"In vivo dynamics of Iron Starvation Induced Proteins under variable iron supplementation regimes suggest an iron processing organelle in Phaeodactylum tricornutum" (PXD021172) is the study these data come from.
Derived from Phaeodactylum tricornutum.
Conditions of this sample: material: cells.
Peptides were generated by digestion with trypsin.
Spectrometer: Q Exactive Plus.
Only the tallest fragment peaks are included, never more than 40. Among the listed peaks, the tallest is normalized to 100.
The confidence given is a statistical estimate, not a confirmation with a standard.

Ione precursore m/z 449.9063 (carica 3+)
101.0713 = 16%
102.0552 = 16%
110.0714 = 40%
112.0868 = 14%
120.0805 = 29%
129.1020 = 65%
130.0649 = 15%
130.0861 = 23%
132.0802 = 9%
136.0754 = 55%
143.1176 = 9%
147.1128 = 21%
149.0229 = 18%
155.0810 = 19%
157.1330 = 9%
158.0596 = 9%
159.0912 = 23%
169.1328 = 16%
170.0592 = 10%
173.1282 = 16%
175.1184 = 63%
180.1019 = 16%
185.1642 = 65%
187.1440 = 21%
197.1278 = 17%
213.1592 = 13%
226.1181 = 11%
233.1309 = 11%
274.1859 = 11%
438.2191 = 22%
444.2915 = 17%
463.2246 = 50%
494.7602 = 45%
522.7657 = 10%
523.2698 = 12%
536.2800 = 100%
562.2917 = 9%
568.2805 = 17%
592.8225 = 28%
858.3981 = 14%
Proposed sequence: VIM[Oxidation]LSQEEARR (confidence 90%)
Modifications: oxidation on M3
Formula: C55H98N18O19S
Mass error: -0.4 ppm
Matched intensity: 39%
Bond coverage: 4 of 10
Source protein: ATP-dependent clp protease ATP-binding subunit (clpC, A0A6B9XNB8)
Taxon: Phaeodactylum tricornutum
Measured neutral mass: 1346.697 Da
What each peak is: y9-64^2 536.2800; a2 185.1642; y1 175.1184; y8^2 494.7602; y7^2 438.2191; y9^2 568.2805; immonium Q 101.0713; immonium E 102.0552; y7-17 858.3981; immonium R-17 112.0868; b2 213.1592